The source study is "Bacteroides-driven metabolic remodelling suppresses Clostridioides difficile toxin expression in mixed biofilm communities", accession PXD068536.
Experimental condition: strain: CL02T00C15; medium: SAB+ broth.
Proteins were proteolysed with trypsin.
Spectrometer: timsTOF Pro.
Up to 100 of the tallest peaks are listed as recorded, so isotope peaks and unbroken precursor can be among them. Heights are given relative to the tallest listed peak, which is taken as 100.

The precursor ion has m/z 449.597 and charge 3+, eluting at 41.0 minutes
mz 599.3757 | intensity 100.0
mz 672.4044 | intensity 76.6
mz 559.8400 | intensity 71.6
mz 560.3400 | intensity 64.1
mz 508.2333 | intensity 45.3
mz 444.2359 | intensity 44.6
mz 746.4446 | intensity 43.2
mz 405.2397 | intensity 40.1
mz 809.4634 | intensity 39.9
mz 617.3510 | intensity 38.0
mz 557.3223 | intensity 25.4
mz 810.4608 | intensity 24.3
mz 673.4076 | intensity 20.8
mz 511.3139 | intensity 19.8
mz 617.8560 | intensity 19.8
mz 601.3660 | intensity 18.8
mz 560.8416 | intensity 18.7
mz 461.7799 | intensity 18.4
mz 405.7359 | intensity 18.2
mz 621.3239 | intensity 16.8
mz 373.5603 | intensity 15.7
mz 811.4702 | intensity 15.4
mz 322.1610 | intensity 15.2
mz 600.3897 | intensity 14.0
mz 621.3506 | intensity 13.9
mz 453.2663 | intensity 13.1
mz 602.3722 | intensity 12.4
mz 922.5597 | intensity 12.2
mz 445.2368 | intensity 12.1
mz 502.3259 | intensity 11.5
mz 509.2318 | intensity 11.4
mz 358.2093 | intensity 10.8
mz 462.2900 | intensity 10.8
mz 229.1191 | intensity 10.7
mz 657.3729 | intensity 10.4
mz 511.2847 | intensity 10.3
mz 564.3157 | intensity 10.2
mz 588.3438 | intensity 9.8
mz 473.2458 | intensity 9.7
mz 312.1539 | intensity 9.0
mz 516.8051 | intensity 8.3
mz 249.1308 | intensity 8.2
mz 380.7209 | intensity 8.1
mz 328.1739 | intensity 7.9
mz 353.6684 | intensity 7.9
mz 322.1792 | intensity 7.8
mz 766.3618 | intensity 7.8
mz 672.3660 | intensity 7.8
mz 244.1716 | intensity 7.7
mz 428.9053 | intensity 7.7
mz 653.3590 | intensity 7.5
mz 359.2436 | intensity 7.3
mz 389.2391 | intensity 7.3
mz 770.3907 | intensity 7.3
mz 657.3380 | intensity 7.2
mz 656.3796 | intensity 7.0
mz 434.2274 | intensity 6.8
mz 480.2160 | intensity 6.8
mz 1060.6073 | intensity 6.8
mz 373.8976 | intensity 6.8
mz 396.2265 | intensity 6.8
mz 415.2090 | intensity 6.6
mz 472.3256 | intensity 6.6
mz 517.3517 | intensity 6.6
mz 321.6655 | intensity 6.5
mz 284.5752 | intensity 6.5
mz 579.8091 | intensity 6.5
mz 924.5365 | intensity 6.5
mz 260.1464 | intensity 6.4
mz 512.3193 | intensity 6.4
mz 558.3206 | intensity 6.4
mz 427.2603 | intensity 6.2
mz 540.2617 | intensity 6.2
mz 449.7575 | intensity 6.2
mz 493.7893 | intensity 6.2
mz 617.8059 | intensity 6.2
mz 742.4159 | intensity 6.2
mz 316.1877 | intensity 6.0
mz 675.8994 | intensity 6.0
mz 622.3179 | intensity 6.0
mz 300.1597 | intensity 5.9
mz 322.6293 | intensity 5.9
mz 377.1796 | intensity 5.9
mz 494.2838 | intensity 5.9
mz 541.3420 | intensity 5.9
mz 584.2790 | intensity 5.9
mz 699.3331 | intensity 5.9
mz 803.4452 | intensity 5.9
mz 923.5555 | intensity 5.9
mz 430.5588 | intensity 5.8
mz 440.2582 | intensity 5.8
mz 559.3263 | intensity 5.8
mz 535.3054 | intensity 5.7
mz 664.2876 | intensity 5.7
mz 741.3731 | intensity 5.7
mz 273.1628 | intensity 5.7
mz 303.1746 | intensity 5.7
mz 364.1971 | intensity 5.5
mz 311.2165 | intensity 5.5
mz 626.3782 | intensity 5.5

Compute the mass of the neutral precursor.
Multiplying (m/z − 1.00728) by 3 gives a neutral mass of 1345.769 Da.

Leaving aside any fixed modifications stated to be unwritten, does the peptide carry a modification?
None to report.

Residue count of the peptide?
Residue count: 12.

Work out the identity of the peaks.
359.24  y3
472.33  y4
601.37  y5
672.40  y6
809.46  y7
405.24  y7(2+)
922.56  y8
461.78  y8(2+)
511.31  y9(2+)
559.84  y10(2+)
373.56  y10(3+)
617.35  y11(2+)
229.12  b2
396.23  y7-H2O(2+)
453.27  y8-NH3(2+)
657.37  b6-H2O
312.15  int. DPV
427.26  int. AEIL
373.90  y10(3+) iso1
560.34  y10(2+) iso1
560.84  y10(2+) iso2
602.37  y5 iso1
617.86  y11(2+) iso1
673.41  y6 iso1
810.46  y7 iso1
811.47  y7 iso2
923.56  y8 iso1

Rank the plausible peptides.
IDPVLHAEILAR
Match probability: 0.99